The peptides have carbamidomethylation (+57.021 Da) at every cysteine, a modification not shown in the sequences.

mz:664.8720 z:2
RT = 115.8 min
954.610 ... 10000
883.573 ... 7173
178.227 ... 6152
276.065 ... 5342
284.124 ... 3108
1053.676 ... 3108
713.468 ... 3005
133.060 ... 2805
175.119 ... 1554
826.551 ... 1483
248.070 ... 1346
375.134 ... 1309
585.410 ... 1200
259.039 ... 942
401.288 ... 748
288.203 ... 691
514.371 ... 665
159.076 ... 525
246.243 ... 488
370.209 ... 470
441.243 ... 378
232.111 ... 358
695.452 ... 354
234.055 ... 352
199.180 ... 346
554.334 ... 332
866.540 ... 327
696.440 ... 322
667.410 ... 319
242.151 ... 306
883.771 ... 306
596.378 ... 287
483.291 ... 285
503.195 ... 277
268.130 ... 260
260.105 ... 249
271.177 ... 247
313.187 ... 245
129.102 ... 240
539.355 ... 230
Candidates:
  DCVAGIQALLLR (prob. 0.99)
Modifications: only the fixed ones
Elemental formula: C57H101N17O17S
Intensity explained: 70%
Precursor neutral mass: 1327.729 Da
Stretches of unproven order: D1-C2
Fragment matches:
- 175.12: y1
- 288.20: y2
- 401.29: y3
- 514.37: y4
- 585.41: y5
- 713.47: y6
- 826.55: y7
- 883.57: y8
- 954.61: y9
- 1053.68: y10
- 276.07: b2
- 375.13: b3
- 503.20: b5
- 271.18: y2-NH3
- 696.44: y6-NH3
- 866.54: y8-NH3
- 248.07: a2
- 232.11: internal CV-CO
- 242.15: internal IQ
- 260.11: internal CV
- 313.19: internal IQA
- 370.21: internal AGIQ

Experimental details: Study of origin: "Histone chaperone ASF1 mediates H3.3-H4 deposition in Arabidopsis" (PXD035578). Sample organism: Arabidopsis thaliana. The peptides result from digestion with trypsin. Fragmentation used: HCD.